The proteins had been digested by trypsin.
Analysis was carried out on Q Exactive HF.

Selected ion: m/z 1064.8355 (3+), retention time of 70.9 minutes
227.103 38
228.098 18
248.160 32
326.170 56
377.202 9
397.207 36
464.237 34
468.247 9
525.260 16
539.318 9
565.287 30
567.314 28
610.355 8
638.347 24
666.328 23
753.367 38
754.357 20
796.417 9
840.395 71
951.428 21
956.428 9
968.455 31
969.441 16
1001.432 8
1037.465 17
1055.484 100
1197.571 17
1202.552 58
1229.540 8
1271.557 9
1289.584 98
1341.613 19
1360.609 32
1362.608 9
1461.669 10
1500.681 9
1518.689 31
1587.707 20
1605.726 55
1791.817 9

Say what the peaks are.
[(248.160, "y2 +TK"), (377.202, "y3 +E"), (464.237, "y4 +S"), (565.287, "y5 +T"), (666.328, "y6 +T"), (753.367, "y7 +S"), (840.395, "y8 +S"), (968.455, "y9 +Q"), (1055.484, "y10 +S"), (1202.552, "y11 +F"), (1289.584, "y12 +S"), (1360.609, "y13 +A"), (1461.669, "y14 +T"), (1518.689, "y15 +G"), (1605.726, "y16 +S"), (1791.817, "y18 +SV"), (468.247, "b5"), (567.314, "b6 +V"), (638.347, "b7 +A"), (796.417, "b9 +SA"), (951.428, "y9-NH3"), (1037.465, "y10-H2O"), (1271.557, "y12-H2O"), (1500.681, "y15-H2O"), (1587.707, "y16-H2O"), (1197.571, "b14-H2O"), (539.318, "a6"), (610.355, "a7"), (227.103, "internal-PE"), (326.170, "internal-PEV"), (397.207, "internal-GIPE")]

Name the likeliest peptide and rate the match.
AGIPEVASAGSSSTWSVSGTASFSQSSTTSETK, 99%

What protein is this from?
Jacalin-type lectin domain-containing protein (DPMN_031971, A0A9D4RJL3), residues 261 to 293 (other genes whose proteins hold it: 2).

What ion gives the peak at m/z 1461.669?
The ion at m/z 1461.669 is y14, corresponding to the last 14 residues (TASFSQSSTTSETK), charge 1+.